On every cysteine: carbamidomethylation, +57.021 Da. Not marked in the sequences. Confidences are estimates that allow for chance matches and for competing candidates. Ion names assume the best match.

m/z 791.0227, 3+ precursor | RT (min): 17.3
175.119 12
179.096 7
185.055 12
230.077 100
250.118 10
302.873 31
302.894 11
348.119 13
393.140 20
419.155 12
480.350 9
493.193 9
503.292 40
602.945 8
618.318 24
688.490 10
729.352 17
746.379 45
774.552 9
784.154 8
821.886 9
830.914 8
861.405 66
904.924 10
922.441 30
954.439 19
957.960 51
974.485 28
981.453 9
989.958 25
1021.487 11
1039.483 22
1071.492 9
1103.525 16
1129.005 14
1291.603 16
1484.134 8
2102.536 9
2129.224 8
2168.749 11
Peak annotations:
175.119  y1 +R
503.292  y4 +TIN
618.318  y5 +D
746.379  y6 +Q
861.405  y7 +D
974.485  y8 +I
1103.525  y9 +E
1291.603  y11 +ST
954.439  y16(2+)
989.958  y17(2+) +A
1071.492  y18(2+) +Y
1129.005  y19(2+) +N[Deamidated]
230.077  b2 +NN[Deamidated]
393.140  b3 +Y
729.352  y6-17
821.886  y14-17(2+)
922.441  y16-64(2+)
957.960  y17-64(2+)
981.453  y17-17(2+)
1039.483  y18-64(2+)
Sequence: NN[Deamidated]YATM[Oxidation]RPDSTEIDQDTINR (more likely than not, 75%); alternatively NN[Deamidated]YATMRP[Oxidation]DSTEIDQDTINR (less likely, 10%); alternatively N[Deamidated]NYATM[Oxidation]RPDSTEIDQDTINR (less likely, 10%)
From protein: Collagen alpha-2(VI) chain (Col6a2, Q02788); Location: 229-248

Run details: The sample under study is from Mus musculus. Digestion: trypsin. Mass spectrometer Q Exactive, fragmentation HCD.